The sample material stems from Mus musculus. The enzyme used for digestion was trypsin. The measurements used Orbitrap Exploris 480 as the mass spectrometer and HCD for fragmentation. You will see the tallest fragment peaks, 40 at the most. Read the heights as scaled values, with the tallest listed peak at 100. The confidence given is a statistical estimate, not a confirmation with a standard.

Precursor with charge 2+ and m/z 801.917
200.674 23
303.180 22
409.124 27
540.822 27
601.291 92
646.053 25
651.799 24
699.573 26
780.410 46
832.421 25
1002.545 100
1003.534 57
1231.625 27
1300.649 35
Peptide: TRDLDAVLGVMEGAR
ID confidence: 0.60
Observed mass: 1601.819 Da
Peak assignments:
303.180: y3
601.291: b5
832.421: y8
1002.545: y10
1300.649: b12